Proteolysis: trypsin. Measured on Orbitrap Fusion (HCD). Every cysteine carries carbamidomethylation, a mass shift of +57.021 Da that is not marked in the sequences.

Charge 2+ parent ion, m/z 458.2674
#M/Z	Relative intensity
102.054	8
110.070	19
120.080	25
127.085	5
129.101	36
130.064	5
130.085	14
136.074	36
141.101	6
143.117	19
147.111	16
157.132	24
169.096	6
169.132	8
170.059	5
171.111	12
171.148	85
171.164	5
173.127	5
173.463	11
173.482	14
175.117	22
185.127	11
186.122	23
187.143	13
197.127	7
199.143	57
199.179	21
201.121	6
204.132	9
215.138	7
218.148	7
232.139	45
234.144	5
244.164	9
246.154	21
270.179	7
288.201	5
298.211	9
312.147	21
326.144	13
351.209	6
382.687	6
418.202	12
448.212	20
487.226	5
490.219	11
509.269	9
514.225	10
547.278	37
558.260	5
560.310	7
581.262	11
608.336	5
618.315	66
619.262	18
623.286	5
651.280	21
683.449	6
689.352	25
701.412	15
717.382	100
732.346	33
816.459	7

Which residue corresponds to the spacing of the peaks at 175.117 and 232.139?
That is a gap of 57.022, so it matches glycine (G) (residue mass 57.021).

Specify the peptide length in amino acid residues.
It contains 9 residues.

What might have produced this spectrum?
VVVAVTDGR [secure]

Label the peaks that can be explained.
171.148  a_2
175.117  y_1
199.143  b_2
232.139  y_2
270.179  int VVA
298.211  b_3
448.212  y_4
547.278  y_5
618.315  y_6
717.382  y_7